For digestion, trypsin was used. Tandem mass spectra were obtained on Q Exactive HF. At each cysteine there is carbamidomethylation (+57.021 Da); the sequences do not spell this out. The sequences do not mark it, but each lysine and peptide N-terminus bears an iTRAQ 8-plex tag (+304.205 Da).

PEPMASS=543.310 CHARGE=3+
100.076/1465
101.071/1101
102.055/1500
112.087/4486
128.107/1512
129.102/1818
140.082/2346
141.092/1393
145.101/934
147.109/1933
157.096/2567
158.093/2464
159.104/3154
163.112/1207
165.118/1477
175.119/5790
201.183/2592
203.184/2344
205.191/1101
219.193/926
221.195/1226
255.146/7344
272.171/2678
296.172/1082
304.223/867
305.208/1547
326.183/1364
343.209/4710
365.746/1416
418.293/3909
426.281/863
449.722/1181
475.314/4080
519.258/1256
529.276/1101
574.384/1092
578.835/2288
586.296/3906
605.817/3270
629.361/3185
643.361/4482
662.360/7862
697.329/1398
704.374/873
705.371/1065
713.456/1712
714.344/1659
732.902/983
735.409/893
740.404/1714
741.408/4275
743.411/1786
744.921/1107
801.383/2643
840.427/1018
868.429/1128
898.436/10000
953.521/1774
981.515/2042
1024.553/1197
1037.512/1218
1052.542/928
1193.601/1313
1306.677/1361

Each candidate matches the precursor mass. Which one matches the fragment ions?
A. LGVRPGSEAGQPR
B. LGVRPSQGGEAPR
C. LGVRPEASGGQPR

B
b and y ions matched in the spectrum: 10 for A, 16 for B and 10 for C.

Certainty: high, 99%
Peaks accounted for:
imm. Q: 101.07
imm. E: 102.06
imm. R-17: 112.09
GV-28 internal: 129.10
GV internal: 157.10
y1-17: 158.09
y1: 175.12
y2-17: 255.15
y2: 272.17
y3-17: 326.18
y3: 343.21
b4^2+: 365.75
b1: 418.29
y9^2+: 449.72
b2: 475.31
y10-17^2+: 519.26
y5: 529.28
b3: 574.38
b9^2+: 578.84
y6: 586.30
y12^2+: 605.82
b10^2+: 643.36
y7-17: 697.33
b4-17: 713.46
y7: 714.34
y8: 801.38
y9: 898.44
y10-17: 1037.51
y12-17: 1193.60